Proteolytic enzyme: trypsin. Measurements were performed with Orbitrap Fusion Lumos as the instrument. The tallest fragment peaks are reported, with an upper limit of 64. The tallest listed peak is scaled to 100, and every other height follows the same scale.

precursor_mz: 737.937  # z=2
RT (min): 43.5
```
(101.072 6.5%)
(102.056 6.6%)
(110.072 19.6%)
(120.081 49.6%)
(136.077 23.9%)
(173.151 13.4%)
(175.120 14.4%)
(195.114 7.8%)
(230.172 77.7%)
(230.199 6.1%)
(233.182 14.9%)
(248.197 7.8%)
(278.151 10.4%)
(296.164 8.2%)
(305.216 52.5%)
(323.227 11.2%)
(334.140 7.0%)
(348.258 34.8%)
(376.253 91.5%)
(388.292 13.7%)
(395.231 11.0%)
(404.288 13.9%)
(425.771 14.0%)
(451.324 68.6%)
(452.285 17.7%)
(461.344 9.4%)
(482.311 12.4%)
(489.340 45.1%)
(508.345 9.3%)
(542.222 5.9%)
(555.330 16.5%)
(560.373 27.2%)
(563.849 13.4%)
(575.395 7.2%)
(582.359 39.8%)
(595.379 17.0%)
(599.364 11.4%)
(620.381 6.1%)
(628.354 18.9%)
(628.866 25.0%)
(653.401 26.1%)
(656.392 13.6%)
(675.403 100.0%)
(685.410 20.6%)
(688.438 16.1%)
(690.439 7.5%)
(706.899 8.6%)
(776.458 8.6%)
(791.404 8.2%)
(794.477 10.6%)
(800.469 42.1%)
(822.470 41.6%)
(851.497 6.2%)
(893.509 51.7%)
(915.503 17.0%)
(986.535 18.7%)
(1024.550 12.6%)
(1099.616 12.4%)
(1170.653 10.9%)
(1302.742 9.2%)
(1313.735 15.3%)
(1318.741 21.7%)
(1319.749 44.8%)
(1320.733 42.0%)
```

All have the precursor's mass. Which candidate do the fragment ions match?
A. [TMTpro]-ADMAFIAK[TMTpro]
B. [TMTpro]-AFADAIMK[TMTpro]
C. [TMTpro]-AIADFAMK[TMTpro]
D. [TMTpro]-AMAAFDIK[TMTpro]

[TMTpro]-AIADFAMK[TMTpro], labeled C.

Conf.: 0.99
Peaks accounted for: 675.403 b4; 376.253 b1; 451.324 y1; 305.216 intact tag; 893.509 b6; 120.081 imm(F); 489.340 b2; 800.469 y4; 822.470 b5; 582.359 y2; 348.258 a1; 560.373 b3; 653.401 y3; 986.535 y6; 915.503 y5; 1024.550 b7; 1099.616 y7; 794.477 a5; 461.344 a2; 334.140 int. ADF